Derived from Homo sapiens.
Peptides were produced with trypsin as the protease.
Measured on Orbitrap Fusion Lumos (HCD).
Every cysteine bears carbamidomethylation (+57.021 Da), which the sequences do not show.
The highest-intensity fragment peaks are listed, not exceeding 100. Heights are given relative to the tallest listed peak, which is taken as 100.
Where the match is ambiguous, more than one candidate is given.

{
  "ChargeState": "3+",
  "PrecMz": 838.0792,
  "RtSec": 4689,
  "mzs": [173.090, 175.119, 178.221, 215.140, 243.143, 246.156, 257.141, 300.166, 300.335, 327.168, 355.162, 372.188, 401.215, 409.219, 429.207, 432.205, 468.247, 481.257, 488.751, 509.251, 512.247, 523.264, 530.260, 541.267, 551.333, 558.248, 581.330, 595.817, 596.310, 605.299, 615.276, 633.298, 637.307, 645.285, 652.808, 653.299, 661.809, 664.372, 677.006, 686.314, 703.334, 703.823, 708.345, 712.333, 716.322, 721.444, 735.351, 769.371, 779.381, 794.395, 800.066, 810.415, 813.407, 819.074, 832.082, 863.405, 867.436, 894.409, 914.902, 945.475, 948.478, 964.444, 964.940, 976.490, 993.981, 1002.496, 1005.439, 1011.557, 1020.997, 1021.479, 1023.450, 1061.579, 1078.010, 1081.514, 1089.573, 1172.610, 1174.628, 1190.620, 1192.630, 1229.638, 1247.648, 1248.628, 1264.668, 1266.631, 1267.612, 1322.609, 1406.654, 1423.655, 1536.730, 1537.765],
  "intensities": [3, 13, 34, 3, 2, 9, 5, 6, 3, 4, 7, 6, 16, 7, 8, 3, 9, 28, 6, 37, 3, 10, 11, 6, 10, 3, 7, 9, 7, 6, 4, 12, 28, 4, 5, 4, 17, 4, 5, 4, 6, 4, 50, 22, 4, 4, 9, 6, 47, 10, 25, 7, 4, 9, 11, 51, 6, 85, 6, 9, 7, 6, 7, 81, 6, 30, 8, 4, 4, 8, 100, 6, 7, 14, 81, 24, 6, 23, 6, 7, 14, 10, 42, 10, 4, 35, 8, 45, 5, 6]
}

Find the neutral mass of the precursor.
The value is 2511.216 Da, the product of (m/z − 1.00728) and 3.

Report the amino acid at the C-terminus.
R (arginine).

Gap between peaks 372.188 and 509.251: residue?
The distance between the peaks is 137.063, which fits the residue mass of histidine (H), 137.059.

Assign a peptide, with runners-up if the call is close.
1. (-17.03)-QLFHPEQLITGK(+114.04)EDAANNYAR - 99%

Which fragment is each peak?
175.119: y(1)+, 215.140: IT internal, 246.156: y(2)+, 300.166: GK(+114.04) internal, 355.162: b(3)-NH3+, 372.188: b(3)+, 401.215: TGK(+114.04) internal, 409.219: y(3)+, 429.207: GK(+114.04)E internal, 432.205: b(7)++, 468.247: PEQL internal, 481.257: a(4)+, 488.751: b(8)++, 509.251: b(4)+, 523.264: y(4)+, 530.260: TGK(+114.04)E internal, 558.248: K(+114.04)EDA internal, 581.330: PEQLI internal, 595.817: b(10)++, 633.298: y(10)++, 637.307: y(5)+, 652.808: y(11)-H2O++, 653.299: y(11)-NH3++, 661.809: y(11)++, 703.334: y(12)-H2O++, 703.823: y(12)-NH3++, 708.345: y(6)+, 712.333: y(12)++, 735.351: b(6)+, 779.381: y(7)+, 832.082: p-H2O+++, 863.405: b(7)+, 867.436: b(14)++, 894.409: y(8)+, 976.490: b(8)+, 993.981: y(17)-NH3++, 1002.496: y(17)++, 1005.439: y(9)-H2O+, 1023.450: y(9)+, 1061.579: a(9)+, 1089.573: b(9)+, 1172.610: b(10)-H2O+, 1190.620: b(10)+, 1229.638: b(11)-H2O+, 1247.648: b(11)+, 1322.609: y(11)+, 1423.655: y(12)+, 1536.730: y(13)+

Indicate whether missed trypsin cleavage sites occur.
No missed sites.

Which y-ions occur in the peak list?
y1, y2, y3, y4, y5, y6, y7, y8, y9, y10, y11, y12, y13 and y17.

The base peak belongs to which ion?
Peak at m/z 1023.450, assigned y(9)+: the last 9 residues (EDAANNYAR), charge 1+.

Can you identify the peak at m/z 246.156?
You are looking at y(2)+ at m/z 246.156, which corresponds to the last 2 residues (AR), charge 1+.